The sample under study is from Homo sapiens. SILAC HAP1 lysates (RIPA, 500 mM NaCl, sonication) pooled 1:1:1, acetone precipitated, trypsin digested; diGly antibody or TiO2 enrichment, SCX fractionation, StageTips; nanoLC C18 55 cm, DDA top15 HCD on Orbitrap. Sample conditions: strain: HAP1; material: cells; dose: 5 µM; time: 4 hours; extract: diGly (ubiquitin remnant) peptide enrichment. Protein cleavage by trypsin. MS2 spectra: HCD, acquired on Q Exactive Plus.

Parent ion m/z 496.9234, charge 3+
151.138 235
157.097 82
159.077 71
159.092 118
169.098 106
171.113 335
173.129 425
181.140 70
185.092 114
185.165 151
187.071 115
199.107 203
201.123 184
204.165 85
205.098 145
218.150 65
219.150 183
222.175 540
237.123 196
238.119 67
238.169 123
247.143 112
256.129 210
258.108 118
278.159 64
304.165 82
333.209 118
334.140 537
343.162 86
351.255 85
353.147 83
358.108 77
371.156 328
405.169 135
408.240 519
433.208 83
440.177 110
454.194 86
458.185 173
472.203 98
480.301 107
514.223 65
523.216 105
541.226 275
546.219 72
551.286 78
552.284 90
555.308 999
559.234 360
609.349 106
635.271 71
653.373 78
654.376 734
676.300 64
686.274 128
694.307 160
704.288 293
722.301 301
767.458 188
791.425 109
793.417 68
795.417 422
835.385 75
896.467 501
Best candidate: SPASDTYIVFGEAK(+4), confident, 99%
Formula: C67H97[2H]4N15O23
Calculated monoisotopic mass: 1487.7446 Da
Precursor mass error: +2.5 ppm
Backbone bonds with an ion: 11 of 13
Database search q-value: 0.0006
Protein's organism: Homo sapiens
Measured neutral mass: 1487.748 Da
Ions assigned: 151.138 -> y1 | 157.097 -> a2 | 159.077 -> AS internal | 169.098 -> PA internal | 185.092 -> b2 | 187.071 -> GE internal | 204.165 -> y2-H2O | 205.098 -> FG internal | 219.150 -> VF-CO internal | 222.175 -> y2 | 238.119 -> b3-H2O | 247.143 -> VF internal | 256.129 -> b3 | 258.108 -> GEA internal | 278.159 -> y5^2 | 304.165 -> VFG internal | 333.209 -> y3-H2O | 334.140 -> FGE internal | 343.162 -> b4 | 371.156 -> PASD internal | 408.240 -> y4 | 433.208 -> VFGE internal | 440.177 -> b5-H2O | 458.185 -> b5 | 472.203 -> PASDT internal | 541.226 -> b6-H2O | 555.308 -> y5 | 559.234 -> b6 | 635.271 -> PASDTY internal | 654.376 -> y6 | 694.307 -> a7 | 704.288 -> b7-H2O | 722.301 -> b7 | 767.458 -> y7 | 835.385 -> b8